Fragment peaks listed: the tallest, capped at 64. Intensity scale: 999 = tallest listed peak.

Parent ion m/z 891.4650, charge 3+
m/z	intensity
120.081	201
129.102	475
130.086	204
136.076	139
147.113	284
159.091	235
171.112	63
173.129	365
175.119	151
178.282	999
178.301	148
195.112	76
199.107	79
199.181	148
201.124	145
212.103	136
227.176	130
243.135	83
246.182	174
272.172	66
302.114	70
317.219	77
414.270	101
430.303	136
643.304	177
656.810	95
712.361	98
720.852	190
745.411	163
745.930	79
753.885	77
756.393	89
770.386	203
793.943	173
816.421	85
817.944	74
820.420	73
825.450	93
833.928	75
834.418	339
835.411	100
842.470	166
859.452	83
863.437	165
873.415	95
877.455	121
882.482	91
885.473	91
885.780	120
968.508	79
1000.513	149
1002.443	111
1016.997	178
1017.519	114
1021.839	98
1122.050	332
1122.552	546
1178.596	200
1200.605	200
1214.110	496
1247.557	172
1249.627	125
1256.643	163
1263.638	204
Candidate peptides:
1. RLEEDTEETSGLLEQLRQDLAVK (90%)
Modified residues: none
Elemental formula: C112H190N32O43
Bond coverage: 8 of 22
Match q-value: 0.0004
Residues the ladder does not order: R1-D5, T6-E8, T9-G11, L12-R17, Q18-D19
Fragment ions: y1-H2O 129.102; y1-NH3 130.086; y1 147.113; y2 246.182; y3 317.219; y4 430.303; b5 643.304; parent-H2O+++ 885.473; parent-NH3+++ 885.780; b17++ 1000.513; b8 1002.443; b19++ 1122.050; b19++ isotope 1122.552; b20++ 1178.596; b21++ 1214.110; b11 1247.557; y22-H2O++ 1249.627; b22++ 1263.638

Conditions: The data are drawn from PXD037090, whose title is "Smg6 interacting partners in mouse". Species sampled: Mus musculus. Experimental condition: material: chromatoid body from testis; genotype: Smg6 germ-cell conditional knockout (Ngn3-Cre); extract: DDX4 immunoprecipitation (chromatoid body isolation). Digest: trypsin. Recorded with HCD fragmentation (instrument: LTQ Orbitrap Elite).